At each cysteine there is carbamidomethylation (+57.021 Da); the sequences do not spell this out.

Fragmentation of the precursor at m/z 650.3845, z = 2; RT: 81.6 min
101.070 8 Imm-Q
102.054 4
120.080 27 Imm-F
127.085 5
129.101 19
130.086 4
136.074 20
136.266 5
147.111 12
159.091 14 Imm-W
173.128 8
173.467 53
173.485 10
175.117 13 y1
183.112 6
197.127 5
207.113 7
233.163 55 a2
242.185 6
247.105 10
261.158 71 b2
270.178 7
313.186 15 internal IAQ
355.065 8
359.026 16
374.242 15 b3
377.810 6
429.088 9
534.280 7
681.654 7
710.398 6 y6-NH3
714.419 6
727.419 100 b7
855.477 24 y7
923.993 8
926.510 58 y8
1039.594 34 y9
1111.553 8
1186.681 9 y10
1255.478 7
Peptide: IFIAQPGWVLR
Confidence: 0.99
Mods: none
Molecular formula: C64H98N16O13
Error: +3.5 ppm
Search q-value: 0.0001
Taxon: Labeo rohita

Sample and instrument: Derived from Labeo rohita. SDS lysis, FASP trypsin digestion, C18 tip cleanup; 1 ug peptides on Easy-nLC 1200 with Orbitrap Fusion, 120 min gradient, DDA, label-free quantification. Sample details: material: intestine tissue; treatment: vehicle (PBS injection); time: 48 hours post infection. Protein digestion was performed with trypsin. Data were collected with HCD fragmentation on Orbitrap Fusion.